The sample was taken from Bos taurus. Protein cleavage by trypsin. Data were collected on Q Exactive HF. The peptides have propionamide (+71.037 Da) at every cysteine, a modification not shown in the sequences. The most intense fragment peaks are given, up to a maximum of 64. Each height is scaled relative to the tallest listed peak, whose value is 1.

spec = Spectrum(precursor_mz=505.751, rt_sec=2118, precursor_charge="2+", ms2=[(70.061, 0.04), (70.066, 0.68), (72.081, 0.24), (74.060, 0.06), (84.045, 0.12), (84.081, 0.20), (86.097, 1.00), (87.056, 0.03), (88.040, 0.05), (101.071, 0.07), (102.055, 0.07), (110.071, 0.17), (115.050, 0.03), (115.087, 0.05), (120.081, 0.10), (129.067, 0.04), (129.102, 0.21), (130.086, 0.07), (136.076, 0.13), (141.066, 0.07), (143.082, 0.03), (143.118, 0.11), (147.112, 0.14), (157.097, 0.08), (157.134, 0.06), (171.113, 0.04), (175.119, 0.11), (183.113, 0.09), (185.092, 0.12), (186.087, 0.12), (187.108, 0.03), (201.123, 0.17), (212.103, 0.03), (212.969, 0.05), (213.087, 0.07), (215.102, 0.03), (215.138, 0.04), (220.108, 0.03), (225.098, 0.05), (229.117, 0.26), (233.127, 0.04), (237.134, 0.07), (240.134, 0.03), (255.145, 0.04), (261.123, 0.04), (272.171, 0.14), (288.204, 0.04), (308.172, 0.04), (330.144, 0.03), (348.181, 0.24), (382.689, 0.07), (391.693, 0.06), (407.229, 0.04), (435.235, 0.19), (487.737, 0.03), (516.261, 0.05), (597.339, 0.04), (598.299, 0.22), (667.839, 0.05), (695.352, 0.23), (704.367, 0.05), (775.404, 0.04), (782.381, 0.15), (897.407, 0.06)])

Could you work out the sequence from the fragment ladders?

At charge 2+, a precursor m/z of 505.751 gives a neutral mass of 1009.487 Da.

y series | from C-terminus | start H2O + H+ (19.018):
y1 175.119: +156.101 = R
y2 272.171: +97.052 = P
y3 435.235: +163.064 = Y
y4 598.299: +163.064 = Y
y5 695.352: +97.053 = P
y6 782.381: +87.029 = S
y7 897.407: +115.026 = D
The gap from the last y ion to the whole peptide (MH+) is 113.09, which corresponds to L/I

Matched peptide: LDSPYYPR. Calculated mass: 1009.487 Da. These steps cannot tell L from I.

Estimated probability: 99%
Matched peaks: {"70.066": "Imm-P", "86.097": "Imm-L/I", "88.040": "Imm-D", "136.076": "Imm-Y", "157.097": "int SP-CO", "175.119": "y1", "185.092": "int SP", "201.123": "a2", "229.117": "b2", "233.127": "int PY-CO", "255.145": "y2-NH3", "261.123": "int PY", "272.171": "y2", "348.181": "y5++", "382.689": "y6-H2O++", "391.693": "y6++", "435.235": "y3", "598.299": "y4", "695.352": "y5", "782.381": "y6", "897.407": "y7"}